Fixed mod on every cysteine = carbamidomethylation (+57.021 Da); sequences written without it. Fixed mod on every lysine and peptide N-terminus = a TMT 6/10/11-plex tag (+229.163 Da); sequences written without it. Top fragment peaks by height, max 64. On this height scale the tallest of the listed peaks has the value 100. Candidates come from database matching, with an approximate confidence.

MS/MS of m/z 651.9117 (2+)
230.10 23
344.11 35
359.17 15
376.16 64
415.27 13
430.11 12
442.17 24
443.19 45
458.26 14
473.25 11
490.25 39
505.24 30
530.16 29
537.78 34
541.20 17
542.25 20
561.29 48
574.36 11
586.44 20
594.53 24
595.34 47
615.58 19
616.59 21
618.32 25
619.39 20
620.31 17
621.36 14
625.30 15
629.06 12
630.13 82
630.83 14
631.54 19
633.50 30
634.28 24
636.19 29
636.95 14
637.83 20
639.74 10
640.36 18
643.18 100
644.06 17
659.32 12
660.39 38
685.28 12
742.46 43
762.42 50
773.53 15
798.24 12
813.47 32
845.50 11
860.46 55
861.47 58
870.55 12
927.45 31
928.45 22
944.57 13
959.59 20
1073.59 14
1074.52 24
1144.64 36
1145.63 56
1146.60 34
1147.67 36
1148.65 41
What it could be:
- NVSLVAGGK: 0.99
Molecular formula: C52[13C]8H105N13[15N]2O16
Calculated mass: 1301.8073 Da
Precursor mass error: +1.2 ppm
Explained intensity: 33%
Bonds covered: 8 of 8
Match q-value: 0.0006
Order not fixed by the main ion series: none
Peak annotations:
230.10 23 unknown
344.11 35 b1
359.17 15 y1-NH3
376.16 64 y1
415.27 13 a2 or y2-H2O
430.11 12 unknown
442.17 24 unknown
443.19 45 b2
458.26 14 unknown
473.25 11 y3-NH3
490.25 39 y3
505.24 30 unknown
530.16 29 b3
537.78 34 unknown
541.20 17 unknown
542.25 20 unknown
561.29 48 y4
574.36 11 unknown
586.44 20 unknown
594.53 24 unknown
595.34 47 unknown
615.58 19 unknown
616.59 21 unknown
618.32 25 unknown
619.39 20 unknown
620.31 17 unknown
621.36 14 unknown
625.30 15 b4-H2O
629.06 12 unknown
630.13 82 unknown
630.83 14 unknown
631.54 19 unknown
633.50 30 unknown
634.28 24 unknown
636.19 29 unknown
636.95 14 unknown
637.83 20 unknown
639.74 10 unknown
640.36 18 unknown
643.18 100 unknown
644.06 17 unknown
659.32 12 unknown
660.39 38 y5
685.28 12 unknown
742.46 43 b5
762.42 50 unknown
773.53 15 y6
798.24 12 unknown
813.47 32 b6
845.50 11 unknown
860.46 55 y7
861.47 58 unknown
870.55 12 b7
927.45 31 b8
928.45 22 b8 isotope
944.57 13 unknown
959.59 20 y8
1073.59 14 unknown
1074.52 24 unknown
1144.64 36 unknown
1145.63 56 unknown
1146.60 34 unknown
1147.67 36 unknown
1148.65 41 unknown

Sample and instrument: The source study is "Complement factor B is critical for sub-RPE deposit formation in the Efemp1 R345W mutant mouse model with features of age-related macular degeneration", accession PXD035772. The sample was prepared from Mus musculus. Digestion was done with trypsin. Instrument: Orbitrap Fusion Lumos; fragmentation: CID. Low-resolution MS/MS; allow 0.5 m/z on fragment masses.